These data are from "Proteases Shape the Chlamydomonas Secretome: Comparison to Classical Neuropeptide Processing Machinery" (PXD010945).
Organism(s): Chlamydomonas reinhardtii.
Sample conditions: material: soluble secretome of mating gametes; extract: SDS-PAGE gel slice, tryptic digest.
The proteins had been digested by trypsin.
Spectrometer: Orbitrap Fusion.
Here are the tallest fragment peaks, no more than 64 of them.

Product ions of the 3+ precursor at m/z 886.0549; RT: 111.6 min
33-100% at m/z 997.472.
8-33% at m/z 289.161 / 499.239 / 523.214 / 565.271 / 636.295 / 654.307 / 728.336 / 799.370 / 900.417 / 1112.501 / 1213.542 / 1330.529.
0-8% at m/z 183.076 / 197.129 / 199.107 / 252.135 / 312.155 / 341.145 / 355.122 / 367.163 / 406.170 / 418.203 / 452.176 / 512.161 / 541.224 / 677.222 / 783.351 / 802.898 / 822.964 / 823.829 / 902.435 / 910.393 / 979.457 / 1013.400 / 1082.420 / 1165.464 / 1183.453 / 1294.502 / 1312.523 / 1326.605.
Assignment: EADGPALEDDSTEITDPTAYFENR, probability 99%
Monoisotopic mass: 2655.1460 Da; Mass error: -1.2 ppm; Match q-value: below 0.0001; Protein match: Lysine--tRNA ligase (CHLRE_03g160500v5, A8J7C8); Location: 64-87; Protein's organism: Chlamydomonas reinhardtii; Precursor neutral mass: 2655.143 Da
Fragment ions:
b2-18	183.076
internal PT	199.107
y2	289.161
internal ADGP	341.145
b4-18	355.122
y3	418.203
b5-18	452.176
y8(2+)	499.239
b6-18	523.214
b6	541.224
y4	565.271
b7-18	636.295
b7	654.307
y5	728.336
b8	783.351
y6	799.370
y7	900.417
y8-18	979.457
y8	997.472
b10	1013.400
b11-18	1082.420
y9	1112.501
y10	1213.542
b13-18	1312.523
b13	1330.529